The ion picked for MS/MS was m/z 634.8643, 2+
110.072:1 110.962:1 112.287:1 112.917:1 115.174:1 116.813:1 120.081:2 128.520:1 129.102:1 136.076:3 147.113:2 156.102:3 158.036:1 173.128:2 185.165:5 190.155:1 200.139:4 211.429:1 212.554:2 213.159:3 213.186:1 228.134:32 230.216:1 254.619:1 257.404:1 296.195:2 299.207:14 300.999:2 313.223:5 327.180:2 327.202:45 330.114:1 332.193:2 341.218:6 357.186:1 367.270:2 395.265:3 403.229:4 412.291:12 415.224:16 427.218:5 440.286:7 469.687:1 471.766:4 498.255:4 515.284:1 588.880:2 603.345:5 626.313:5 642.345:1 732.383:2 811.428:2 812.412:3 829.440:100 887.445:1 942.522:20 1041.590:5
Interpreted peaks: 829.440 = y7; 327.202 = b4; 228.134 = b3; 942.522 = y8; 415.224 = y7^2+; 299.207 = a4; 412.291 = a5; 440.286 = b5; 1041.590 = y9; 185.165 = int(IV-CO); 626.313 = int(PEK(lac)AQ); 427.218 = int(PEK(lac)); 603.345 = y5; 471.766 = y8^2+; 200.139 = a3; 403.229 = y4; 498.255 = int(PEK(lac)A); 213.159 = int(IV); 812.412 = y7-NH3; 811.428 = y7-H2O; 147.113 = y1; 732.383 = y6; 332.193 = y3; 129.102 = y1-H2O
Best match: GGIVIPEK(lac)AQGK, probable, 90%
Mods: lactylation on K8
Calculated mass: 1267.7136 Da
Mass error: +0.4 ppm
Explained intensity: 84%
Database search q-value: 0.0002
Protein: 10 kDa heat shock protein, mitochondrial (LOC113208009, A0A6J1SMR1)
Observed mass: 1267.714 Da
Stretches of unproven order: G1-I3, Q10-G11

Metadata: Sample origin: Frankliniella sp. BIOUG14947-G11. Conditions of this sample: material: whole insect; extract: anti-lactyllysine immunoaffinity enrichment. Protease: trypsin. The spectra come from Q Exactive HF, and fragmentation was by HCD.